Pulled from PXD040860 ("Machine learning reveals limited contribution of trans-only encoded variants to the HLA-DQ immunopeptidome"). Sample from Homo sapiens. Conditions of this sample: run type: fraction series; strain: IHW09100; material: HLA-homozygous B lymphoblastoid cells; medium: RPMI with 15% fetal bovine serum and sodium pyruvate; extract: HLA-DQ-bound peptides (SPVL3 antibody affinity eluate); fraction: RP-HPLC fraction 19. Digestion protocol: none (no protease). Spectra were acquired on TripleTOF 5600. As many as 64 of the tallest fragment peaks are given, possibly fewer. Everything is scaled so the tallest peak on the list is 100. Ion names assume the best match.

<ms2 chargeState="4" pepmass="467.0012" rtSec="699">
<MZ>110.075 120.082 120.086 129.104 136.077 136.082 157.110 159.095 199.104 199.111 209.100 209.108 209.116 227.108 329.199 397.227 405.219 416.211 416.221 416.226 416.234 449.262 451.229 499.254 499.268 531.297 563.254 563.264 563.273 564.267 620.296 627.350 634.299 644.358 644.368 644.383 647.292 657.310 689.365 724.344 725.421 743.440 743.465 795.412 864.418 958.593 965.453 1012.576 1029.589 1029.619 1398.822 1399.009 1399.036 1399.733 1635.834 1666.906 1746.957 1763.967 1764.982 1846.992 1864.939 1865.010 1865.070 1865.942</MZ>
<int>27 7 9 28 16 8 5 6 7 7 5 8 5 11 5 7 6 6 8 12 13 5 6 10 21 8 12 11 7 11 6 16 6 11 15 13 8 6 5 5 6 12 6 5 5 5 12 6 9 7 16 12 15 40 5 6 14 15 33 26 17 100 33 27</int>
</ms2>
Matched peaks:
110.075 immonium H
159.095 immonium W
199.111 b2
531.297 y4
627.350 y5-NH3
644.368 y5
725.421 y6-H2O
743.440 y6
958.593 y8
1012.576 y9-NH3
1029.619 y9
1666.906 y14
1746.957 y15-NH3
1763.967 y15
1865.010 prec
Best hit: TPEGKWHASKVLRIEN
Confidence: 90%
Formula: C83H133N25O24
Error: -10.6 ppm
Backbone bonds with an ion: 7 of 15
Source protein: Interleukin-18 receptor 1 (IL18R1, Q13478)
Protein positions: 271-286
Observed mass: 1863.976 Da